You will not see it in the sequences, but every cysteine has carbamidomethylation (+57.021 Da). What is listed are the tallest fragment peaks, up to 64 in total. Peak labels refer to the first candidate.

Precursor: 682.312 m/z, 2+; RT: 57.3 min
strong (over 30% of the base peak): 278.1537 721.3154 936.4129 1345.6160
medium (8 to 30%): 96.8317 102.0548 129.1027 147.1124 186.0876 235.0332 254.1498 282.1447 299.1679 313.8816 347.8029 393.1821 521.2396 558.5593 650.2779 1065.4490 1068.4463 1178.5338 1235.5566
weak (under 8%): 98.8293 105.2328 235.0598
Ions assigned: 147.1124 -> y1 +K, 278.1537 -> y2 +M, 393.1821 -> y3 +D, 521.2396 -> y4 +Q, 650.2779 -> y5 +E, 721.3154 -> y6 +A, 936.4129 -> y8 +SQ, 1065.4490 -> y9 +E, 1178.5338 -> y10 +L, 1235.5566 -> y11 +G, 186.0876 -> b2 +QG, 299.1679 -> b3 +L, 129.1027 -> y1-H2O, 282.1447 -> b3-NH3, 1068.4463 -> b10-H2O, 102.0548 -> immonium E
Potential peptides: {"QGLESQAEQDMK": 0.99}
Modifications: none
Chemical formula: C54H90N16O23S
Share of listed intensity explained: 65%
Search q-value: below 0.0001
Residues the ladder does not order: S5-Q6

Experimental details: Organism of origin: Salmonella enterica subsp. enterica serovar Typhimurium str. 14028S. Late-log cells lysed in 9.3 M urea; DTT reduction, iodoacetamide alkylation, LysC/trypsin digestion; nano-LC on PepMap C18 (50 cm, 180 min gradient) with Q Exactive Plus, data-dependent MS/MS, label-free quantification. Recorded for this sample: strain: 14028s (NCTC 12023); genotype: wild type; material: whole cell lysate; treatment: growth temperature 20 °C; medium: LB medium. The digesting enzyme was trypsin.